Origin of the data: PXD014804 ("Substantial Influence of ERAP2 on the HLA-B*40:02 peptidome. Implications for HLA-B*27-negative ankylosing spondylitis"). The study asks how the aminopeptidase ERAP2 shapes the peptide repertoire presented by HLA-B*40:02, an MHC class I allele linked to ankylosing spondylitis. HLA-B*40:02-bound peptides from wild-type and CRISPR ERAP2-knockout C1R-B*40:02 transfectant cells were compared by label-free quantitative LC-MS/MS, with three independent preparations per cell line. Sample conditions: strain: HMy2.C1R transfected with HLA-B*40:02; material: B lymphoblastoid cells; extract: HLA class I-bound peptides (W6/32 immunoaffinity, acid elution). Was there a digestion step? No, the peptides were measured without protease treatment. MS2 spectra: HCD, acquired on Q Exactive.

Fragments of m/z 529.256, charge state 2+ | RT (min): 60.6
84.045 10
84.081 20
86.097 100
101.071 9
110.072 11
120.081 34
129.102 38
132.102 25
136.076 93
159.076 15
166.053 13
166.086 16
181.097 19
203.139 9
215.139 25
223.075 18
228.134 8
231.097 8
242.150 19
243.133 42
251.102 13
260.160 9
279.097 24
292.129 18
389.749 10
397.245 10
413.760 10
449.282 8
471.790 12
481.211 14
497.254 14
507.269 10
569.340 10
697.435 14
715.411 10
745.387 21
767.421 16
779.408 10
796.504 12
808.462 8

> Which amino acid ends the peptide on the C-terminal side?
F, phenylalanine.

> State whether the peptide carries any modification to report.
Yes, namely oxidation on M8.

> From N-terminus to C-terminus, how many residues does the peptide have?
Number of residues: 9.

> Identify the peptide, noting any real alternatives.
#1 YDVKAPAM(+15.99)F (99%)

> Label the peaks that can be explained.
166.086 y1, 481.211 y4, 779.408 y7, 279.097 b2, 745.387 b7, 715.411 y7-CH4SO, 251.102 a2, 497.254 p-CH4SO(2+), 84.081 immonium K-NH3, 120.081 immonium F, 136.076 immonium Y

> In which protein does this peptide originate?
Small ribosomal subunit protein eS1 (RPS3A, P61247), residues 31 to 39.